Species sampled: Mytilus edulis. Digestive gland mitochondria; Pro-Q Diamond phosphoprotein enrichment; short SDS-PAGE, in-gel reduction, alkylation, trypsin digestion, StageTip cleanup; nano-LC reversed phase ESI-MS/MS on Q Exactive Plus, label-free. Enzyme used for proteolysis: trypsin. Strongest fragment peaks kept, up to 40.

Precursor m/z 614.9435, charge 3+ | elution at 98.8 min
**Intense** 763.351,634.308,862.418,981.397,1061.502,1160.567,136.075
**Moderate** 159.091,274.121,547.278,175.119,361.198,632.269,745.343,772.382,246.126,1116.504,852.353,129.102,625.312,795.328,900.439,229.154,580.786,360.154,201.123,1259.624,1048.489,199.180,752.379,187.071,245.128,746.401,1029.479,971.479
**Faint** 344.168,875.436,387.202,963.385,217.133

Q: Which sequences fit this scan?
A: KEEMGGYGEVESWWR [99%]

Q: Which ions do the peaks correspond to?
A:
y5: 763.35
y4: 634.31
y6: 862.42
b9: 981.40
Y immonium: 136.08
W immonium: 159.09
y3: 547.28
y1: 175.12
y2: 361.20
b6: 632.27
y5-18: 745.34
b8: 852.35
b7: 795.33
y8: 1048.49
GE internal: 187.07
y2-17: 344.17
b9-18: 963.39

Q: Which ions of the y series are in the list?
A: y1, y2, y3, y4, y5, y6 and y8.